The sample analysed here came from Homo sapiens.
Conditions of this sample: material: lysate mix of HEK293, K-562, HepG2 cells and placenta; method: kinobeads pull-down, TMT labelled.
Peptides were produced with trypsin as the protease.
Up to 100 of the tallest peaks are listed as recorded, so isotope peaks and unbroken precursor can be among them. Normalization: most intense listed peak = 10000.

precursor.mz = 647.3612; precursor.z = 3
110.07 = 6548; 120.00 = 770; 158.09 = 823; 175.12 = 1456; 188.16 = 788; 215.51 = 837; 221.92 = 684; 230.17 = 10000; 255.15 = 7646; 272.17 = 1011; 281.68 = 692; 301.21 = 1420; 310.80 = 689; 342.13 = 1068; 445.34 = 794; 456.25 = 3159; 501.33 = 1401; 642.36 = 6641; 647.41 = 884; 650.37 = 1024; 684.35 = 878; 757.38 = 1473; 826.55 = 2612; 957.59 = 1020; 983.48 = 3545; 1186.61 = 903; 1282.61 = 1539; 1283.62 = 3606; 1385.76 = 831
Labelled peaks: {"175.12": "y1+ +R", "272.17": "y2+ +P", "456.25": "y4+ +PS", "642.36": "y6+ +SV", "757.38": "y7+ +D", "983.48": "y9+ +PQ[+0.9840]", "1282.61": "y12+ +PAM", "301.21": "b1+ +[+229.1629]-A", "826.55": "b4+ +K[+229.1629]PA", "957.59": "b5+ +M", "158.09": "y1-NH3+", "255.15": "y2-NH3+", "342.13": "int PQ[+0.9840]D", "230.17": "cleaved tag"}
Suggested sequence: [+229.1629]-AK[+229.1629]PAMPQ[+0.9840]DSVPSPR
Posterior probability: 0.98
Modified residues: a TMT 6/10/11-plex tag on the N-terminus, a TMT 6/10/11-plex tag on K2 and deamidation on Q7; Chemical formula: C79[13C]8H144N20[15N]2O25S; Error: +0.8 ppm; Share of listed intensity explained: 67%; Bonds covered: 9 of 13; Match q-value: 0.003; From protein: ATP-citrate synthase (ACLY, P53396); Location: 470-483; Order taken from the database: P3-A4, P6-Q7, S9-V10, P11-S12